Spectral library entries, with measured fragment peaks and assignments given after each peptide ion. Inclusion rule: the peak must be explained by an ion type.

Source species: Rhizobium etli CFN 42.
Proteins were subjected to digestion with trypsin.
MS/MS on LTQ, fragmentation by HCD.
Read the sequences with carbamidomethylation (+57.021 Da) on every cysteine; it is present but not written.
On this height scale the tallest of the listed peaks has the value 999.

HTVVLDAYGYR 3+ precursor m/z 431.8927
110.072	428	imm. H
136.077	999	imm. Y
158.093	179	y1-NH3
175.120	714	y1
239.115	306	b2
338.184	247	b3
395.206	723	y3
437.253	516	b4
550.338	129	b5
558.269	420	y4
629.307	248	y5
665.364	285	b6
744.335	236	y6
Confidence: high, 99%

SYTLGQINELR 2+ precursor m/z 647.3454
136.077	118	imm. Y
175.120	164	y1
223.109	446	a2
251.104	220	b2
288.205	86	y2
334.141	235	b3-H2O
352.152	180	b3
447.226	57	b4-H2O
531.291	141	y4
644.376	189	y5
772.435	160	y6
812.430	59	y7-NH3
829.456	999	y7
942.541	363	y8
1043.589	372	y9
Confidence: high, 99%